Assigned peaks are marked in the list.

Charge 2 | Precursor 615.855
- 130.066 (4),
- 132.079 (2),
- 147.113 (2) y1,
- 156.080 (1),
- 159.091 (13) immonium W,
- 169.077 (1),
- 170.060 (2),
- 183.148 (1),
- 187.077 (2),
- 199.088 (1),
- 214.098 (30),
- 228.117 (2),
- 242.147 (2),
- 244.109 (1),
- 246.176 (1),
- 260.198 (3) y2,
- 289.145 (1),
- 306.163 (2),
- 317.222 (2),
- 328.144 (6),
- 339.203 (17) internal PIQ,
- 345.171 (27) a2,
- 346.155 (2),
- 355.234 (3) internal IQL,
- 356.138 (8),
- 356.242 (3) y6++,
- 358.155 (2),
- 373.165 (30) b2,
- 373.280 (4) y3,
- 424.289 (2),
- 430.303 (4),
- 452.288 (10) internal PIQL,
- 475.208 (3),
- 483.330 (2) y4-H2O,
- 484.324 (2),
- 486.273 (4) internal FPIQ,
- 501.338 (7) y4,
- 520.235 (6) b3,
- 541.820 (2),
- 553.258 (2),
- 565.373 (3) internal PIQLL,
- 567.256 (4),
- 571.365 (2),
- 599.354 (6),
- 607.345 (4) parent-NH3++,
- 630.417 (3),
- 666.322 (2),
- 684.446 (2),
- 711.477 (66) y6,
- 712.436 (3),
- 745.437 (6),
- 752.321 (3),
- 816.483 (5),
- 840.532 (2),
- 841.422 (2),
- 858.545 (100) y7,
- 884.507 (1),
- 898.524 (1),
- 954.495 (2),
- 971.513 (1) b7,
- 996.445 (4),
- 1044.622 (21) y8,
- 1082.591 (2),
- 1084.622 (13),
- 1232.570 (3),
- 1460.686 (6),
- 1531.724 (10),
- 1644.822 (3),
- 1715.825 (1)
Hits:
1. WWFPIQLLK - 99%
Modified residues: none; Formula: C65H91N13O11; Backbone bonds with an ion: 7 of 8; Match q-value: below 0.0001; Neutral mass: 1229.695 Da

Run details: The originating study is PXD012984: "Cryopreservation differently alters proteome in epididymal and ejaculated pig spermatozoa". Species of origin: Sus scrofa domesticus. Conditions of this sample: material: spermatozoa. Peptides were produced with trypsin as the protease. The spectra were recorded on TripleTOF 5600.